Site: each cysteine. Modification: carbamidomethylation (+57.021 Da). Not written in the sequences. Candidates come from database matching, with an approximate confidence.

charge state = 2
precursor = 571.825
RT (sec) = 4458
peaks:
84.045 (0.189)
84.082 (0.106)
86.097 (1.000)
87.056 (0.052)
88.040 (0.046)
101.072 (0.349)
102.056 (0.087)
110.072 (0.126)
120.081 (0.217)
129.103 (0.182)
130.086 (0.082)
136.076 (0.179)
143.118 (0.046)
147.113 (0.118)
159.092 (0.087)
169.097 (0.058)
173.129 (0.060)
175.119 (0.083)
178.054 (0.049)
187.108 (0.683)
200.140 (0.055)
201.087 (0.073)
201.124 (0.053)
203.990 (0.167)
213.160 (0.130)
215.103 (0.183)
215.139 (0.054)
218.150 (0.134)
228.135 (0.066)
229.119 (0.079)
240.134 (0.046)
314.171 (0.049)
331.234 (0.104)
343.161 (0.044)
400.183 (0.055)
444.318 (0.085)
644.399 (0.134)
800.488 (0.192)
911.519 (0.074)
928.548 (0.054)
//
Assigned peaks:
y(1) +K: 147.113
y(2) +A: 218.150
y(3) +L: 331.234
y(4) +L: 444.318
y(6) +AE: 644.399
y(8) +GV: 800.488
y(9) +Q: 928.548
b(2) +DV: 215.103
b(3) +Q: 343.161
b(4) +G: 400.183
y(1)-H2O: 129.103
y(1)-NH3: 130.086
y(2)-H2O: 200.140
y(2)-NH3: 201.124
y(9)-NH3: 911.519
a(1): 88.040
a(2): 187.108
int. AE: 201.087
int. VQ: 228.135
int. AEL: 314.171
Imm-E-H2O: 84.045
Imm-K-NH3: 84.082
Imm-L/I: 86.097
Imm-Q: 101.072
Imm-E: 102.056
Peptide matches:
1) DVQGVAELLAK [99%]
PTMs: none; Formula: C50H87N13O17; Theoretical neutral mass: 1141.6343 Da; Intensity explained: 75%; Bonds covered: 8 of 10; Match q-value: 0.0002; Residues the ladder does not order: D1-V2, A6-E7

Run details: Proteins were digested with trypsin. Instrument for these spectra: Q Exactive.